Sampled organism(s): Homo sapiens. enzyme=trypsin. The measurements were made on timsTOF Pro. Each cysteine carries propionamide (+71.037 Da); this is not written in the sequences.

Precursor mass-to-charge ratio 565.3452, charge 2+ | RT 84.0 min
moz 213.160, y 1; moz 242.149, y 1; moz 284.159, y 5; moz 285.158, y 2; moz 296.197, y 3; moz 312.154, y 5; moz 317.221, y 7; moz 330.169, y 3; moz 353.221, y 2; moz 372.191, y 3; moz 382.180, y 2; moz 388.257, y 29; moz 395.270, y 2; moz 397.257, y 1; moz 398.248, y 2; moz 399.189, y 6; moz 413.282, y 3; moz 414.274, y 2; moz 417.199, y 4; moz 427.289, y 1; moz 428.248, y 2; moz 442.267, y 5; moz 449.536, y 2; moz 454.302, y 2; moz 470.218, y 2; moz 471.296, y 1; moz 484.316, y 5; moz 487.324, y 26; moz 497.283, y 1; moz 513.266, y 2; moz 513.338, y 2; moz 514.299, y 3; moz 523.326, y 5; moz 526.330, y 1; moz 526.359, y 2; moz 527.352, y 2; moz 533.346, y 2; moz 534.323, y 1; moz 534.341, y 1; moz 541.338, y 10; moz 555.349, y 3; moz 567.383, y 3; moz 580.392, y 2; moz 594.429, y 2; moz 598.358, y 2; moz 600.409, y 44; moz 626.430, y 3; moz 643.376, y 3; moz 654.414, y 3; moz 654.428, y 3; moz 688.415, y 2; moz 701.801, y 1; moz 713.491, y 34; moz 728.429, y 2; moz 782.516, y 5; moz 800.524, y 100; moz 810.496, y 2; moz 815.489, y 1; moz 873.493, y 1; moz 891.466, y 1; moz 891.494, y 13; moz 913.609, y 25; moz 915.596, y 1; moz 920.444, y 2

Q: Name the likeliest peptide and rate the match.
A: N[Deamidated]TISLLVAGLK [0.98]

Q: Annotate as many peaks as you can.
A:
| m/z | ion |
|---|---|
| 213.16 | int. LV |
| 242.15 | int. AGL |
| 312.15 | b3-H2O |
| 317.22 | y3 |
| 330.17 | b3 |
| 388.26 | y4 |
| 399.19 | b4-H2O |
| 417.20 | b4 |
| 427.29 | int. ISLL |
| 487.32 | y5 |
| 600.41 | y6 |
| 643.38 | b6 |
| 713.49 | y7 |
| 782.52 | y8-H2O |
| 800.52 | y8 |
| 913.61 | y9 |